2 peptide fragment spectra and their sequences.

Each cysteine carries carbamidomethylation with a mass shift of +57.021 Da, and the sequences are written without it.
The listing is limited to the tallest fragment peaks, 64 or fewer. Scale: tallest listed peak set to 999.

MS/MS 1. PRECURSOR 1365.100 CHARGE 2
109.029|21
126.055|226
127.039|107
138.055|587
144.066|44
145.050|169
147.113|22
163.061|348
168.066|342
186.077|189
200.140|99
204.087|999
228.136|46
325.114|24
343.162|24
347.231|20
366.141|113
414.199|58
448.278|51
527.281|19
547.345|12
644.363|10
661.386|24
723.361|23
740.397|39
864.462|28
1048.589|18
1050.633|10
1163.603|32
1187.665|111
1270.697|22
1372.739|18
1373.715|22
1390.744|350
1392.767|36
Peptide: NIDAIN(HexNAc2Hex7)VTSIK picked at isotope +1 [90%]
Precursor neutral mass: 2728.185 Da (M+1 peak) | Residues the ladder does not order: N1-I2, S9-I10
What each peak is: 138.055 ox HexNAc fragment; 144.066 ox HexNAc fragment; 147.113 y1; 168.066 ox HexNAc-2H2O; 186.077 ox HexNAc-H2O; 200.140 a2; 204.087 ox HexNAc; 228.136 b2; 343.162 b3; 347.231 y3; 366.141 ox HexHexNAc; 414.199 b4; 448.278 y4; 527.281 b5; 547.345 y5; 644.363 y6-NH3; 661.386 y6; 723.361 b7-NH3; 740.397 b7; 1187.665 Y0; 1390.744 Y1

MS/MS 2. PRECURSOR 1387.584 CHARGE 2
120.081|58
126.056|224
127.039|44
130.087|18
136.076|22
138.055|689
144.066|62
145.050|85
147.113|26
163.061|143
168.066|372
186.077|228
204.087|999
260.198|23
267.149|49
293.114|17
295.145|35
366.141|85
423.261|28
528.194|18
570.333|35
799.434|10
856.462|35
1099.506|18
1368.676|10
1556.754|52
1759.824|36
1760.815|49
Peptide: FFYEN(HexNAc2Hex5)GTQFYIK picked at isotope +1 [90%]
Precursor neutral mass: 2773.153 Da (M+1 peak) | Residues the ladder does not order: Y3-N5, T7-Q8
What each peak is: 120.081 imm F; 130.087 y1-NH3; 136.076 imm Y; 138.055 ox HexNAc fragment; 144.066 ox HexNAc fragment; 147.113 y1; 168.066 ox HexNAc-2H2O; 186.077 ox HexNAc-H2O; 204.087 ox HexNAc; 260.198 y2; 267.149 a2; 293.114 internal YE; 295.145 b2; 366.141 ox HexHexNAc; 423.261 y3; 528.194 ox Hex2HexNAc; 570.333 y4; 799.434 y6; 856.462 y7; 1556.754 Y0; 1759.824 Y1; 1760.815 Y1 13C

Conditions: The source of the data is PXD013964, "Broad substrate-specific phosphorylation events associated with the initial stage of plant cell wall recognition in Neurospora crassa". Sample: Neurospora crassa. Cleavage enzyme: trypsin. Which instrument? Q Exactive.